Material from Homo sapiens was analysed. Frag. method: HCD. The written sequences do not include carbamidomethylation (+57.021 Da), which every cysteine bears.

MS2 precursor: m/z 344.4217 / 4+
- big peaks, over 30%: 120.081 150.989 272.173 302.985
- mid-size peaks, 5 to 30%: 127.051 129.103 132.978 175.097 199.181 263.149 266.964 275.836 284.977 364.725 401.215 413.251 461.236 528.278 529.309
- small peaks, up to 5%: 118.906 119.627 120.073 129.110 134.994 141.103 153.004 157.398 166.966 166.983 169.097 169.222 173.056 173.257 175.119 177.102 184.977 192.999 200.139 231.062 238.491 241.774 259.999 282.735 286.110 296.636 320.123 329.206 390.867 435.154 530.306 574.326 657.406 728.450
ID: FGDDDPAKKEPR
ID confidence: very high
Close rivals: n/a
Mods: none
Molecular formula: C59H91N17O21
Precursor error: +0.1 ppm
Protein match: Secernin-1 (SCRN1, Q12765)
Location: 325-336
Organism: Homo sapiens
Neutral mass: 1373.658 Da
Order not shown by the fragments: F1-G2
What each peak is: 175.119 y1 | 272.173 y2 | 401.215 y3 | 529.309 y4 | 657.406 y5 | 329.206 y5²⁺ | 364.725 y6²⁺ | 413.251 y7²⁺ | 275.836 y7³⁺ | 528.278 y9²⁺ | 390.867 y10³⁺ | 320.123 b3 | 435.154 b4 | 177.102 a2 | 120.081 Imm-F